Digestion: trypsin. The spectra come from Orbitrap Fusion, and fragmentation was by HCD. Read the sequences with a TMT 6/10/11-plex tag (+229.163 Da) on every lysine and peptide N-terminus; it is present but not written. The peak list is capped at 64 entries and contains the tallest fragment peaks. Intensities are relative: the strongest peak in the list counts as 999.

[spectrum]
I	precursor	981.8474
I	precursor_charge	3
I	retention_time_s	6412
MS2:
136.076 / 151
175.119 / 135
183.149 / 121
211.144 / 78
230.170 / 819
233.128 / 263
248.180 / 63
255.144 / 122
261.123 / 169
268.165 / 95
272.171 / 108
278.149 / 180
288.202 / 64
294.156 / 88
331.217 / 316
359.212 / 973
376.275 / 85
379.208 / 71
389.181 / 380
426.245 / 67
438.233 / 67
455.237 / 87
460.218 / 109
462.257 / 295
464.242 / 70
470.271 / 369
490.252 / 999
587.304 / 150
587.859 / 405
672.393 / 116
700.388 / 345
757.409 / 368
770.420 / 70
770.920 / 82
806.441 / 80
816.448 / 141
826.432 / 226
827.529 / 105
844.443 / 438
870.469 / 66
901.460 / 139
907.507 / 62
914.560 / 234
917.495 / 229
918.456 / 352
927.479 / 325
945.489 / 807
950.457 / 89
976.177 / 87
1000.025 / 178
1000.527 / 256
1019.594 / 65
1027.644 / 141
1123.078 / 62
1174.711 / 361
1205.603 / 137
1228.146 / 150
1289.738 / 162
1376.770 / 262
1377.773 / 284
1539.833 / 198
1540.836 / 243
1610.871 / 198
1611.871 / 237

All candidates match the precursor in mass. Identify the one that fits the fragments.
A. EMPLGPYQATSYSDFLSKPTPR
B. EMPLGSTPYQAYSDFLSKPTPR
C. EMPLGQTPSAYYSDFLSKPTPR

Pick B, EMPLGSTPYQAYSDFLSKPTPR.

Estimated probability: 0.99
Assigned peaks: 136.076 = imm Y | 175.119 = y1 | 183.149 = internal-PL-CO | 211.144 = internal-PL | 230.170 = intact tag | 233.128 = internal-PY-CO | 255.144 = y2-NH3 | 261.123 = internal-PY | 268.165 = internal-PLG | 272.171 = y2 | 331.217 = a1 | 359.212 = b1 | 389.181 = internal-PYQ | 460.218 = internal-PYQA | 462.257 = a2 | 470.271 = y4 | 490.252 = b2 | 587.304 = b3 | 587.859 = y8++ | 672.393 = a4 | 700.388 = b4 | 757.409 = b5 | 770.420 = y11++ | 770.920 = y11++ isotope | 816.448 = a6 | 826.432 = b6-H2O | 827.529 = y5 | 844.443 = b6 | 914.560 = y6 | 917.495 = a7 | 927.479 = b7-H2O | 945.489 = b7 | 976.177 = p-NH3+++ | 1000.025 = y15++ | 1000.527 = y15++ isotope | 1027.644 = y7 | 1174.711 = y8 | 1205.603 = b9 | 1289.738 = y9 | 1376.770 = y10 | 1377.773 = y10 isotope | 1539.833 = y11 | 1540.836 = y11 isotope | 1610.871 = y12 | 1611.871 = y12 isotope